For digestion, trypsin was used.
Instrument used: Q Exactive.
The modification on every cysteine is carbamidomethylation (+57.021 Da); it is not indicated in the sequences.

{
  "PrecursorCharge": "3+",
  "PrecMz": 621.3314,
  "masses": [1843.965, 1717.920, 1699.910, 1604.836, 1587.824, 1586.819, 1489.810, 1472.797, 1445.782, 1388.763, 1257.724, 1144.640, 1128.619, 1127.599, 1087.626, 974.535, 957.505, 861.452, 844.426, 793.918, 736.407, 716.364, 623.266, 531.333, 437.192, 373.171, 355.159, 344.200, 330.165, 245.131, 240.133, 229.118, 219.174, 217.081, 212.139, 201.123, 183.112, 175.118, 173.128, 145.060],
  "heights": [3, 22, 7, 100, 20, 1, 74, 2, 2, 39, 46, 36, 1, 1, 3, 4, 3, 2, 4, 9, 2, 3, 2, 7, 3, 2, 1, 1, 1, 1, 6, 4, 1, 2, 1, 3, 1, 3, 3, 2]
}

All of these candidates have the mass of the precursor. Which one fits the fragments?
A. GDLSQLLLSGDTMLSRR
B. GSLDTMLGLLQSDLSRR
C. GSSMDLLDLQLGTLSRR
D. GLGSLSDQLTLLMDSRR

B, peptide GSLDTMLGLLQSDLSRR.

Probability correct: 0.99
Fragment ions:
145.06  b2
173.13  int SL-CO
175.12  y1
183.11  int SL-H2O
201.12  int SL
217.08  int DT
229.12  int LD
240.13  b3-H2O
245.13  int ML
330.17  int LDT
355.16  b4-H2O
373.17  b4
531.33  y4
716.36  y6-NH3
736.41  y13-H2O++
793.92  y14-H2O++
861.45  y7
957.51  y8-NH3
974.54  y8
1087.63  y9
1144.64  y10
1257.72  y11
1388.76  y12
1472.80  y13-NH3
1489.81  y13
1586.82  y14-H2O
1587.82  y14-NH3
1604.84  y14
1699.91  y15-H2O
1717.92  y15